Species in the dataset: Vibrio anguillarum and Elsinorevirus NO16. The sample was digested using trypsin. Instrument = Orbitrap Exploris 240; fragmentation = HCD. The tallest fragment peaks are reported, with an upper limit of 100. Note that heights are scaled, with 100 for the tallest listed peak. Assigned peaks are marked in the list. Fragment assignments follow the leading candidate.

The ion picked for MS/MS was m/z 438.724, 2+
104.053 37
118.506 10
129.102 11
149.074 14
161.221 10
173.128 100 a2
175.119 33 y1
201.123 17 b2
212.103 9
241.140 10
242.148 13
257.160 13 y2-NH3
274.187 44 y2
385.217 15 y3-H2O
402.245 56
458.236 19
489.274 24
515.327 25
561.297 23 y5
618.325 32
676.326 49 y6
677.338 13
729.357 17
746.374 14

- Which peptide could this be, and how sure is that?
  SLDTGEVR
Assignment confidence: high, 98%
Alternatives: -

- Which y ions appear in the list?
  y1, y2, y5 and y6.

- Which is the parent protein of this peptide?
  Uncharacterized protein (EAY07_19450, A0AAW4AVE3, Vibrio anguillarum), residues 89 to 96 (shared; other genes: 1).

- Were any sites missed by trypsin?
  Zero.

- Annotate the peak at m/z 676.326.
  At m/z 676.326 the ion is y6, which denotes the last 6 residues (DTGEVR), charge 1+.